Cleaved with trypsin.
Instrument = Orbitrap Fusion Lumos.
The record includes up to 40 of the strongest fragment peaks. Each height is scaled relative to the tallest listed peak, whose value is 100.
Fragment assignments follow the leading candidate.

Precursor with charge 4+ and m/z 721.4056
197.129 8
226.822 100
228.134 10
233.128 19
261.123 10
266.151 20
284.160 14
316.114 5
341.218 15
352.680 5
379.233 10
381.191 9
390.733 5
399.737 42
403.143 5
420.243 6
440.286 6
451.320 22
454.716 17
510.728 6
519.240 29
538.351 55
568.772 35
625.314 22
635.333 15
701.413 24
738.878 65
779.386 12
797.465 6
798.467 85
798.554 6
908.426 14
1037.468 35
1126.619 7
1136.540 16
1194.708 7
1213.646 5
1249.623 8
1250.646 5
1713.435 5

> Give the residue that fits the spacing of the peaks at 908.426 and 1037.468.
Gap of 129.042 observed, consistent with residue mass 129.043 for glutamate (E).

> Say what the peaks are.
451.320 y1 +K(+304.21), 538.351 y2 +S, 701.413 y3 +Y, 798.467 y4 +P, 399.737 y4++, 1194.708 y8, 420.243 b1 +(+304.21)-D, 635.333 b3 +SQ, 779.386 b5 +SG, 908.426 b6 +E, 1037.468 b7 +E, 1136.540 b8 +V, 1249.623 b9 +L, 390.733 y4-H2O++, 197.129 internal VP, 228.134 internal LN, 233.128 internal PY-CO, 261.123 internal PY, 266.151 internal PVS-H2O, 284.160 internal PVS, 316.114 internal GEE, 341.218 internal LNL, 403.143 internal SGEE, 440.286 internal VLNL

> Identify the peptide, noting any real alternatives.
{"(+304.21)-DSQSGEEVLNLLVPVSIPYSK(+304.21)": "99%"}

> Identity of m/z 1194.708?
Ion: y8. m/z: 1194.708. Corresponds to the last 8 residues (PVSIPYSK), charge 1+.

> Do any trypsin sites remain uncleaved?
Zero.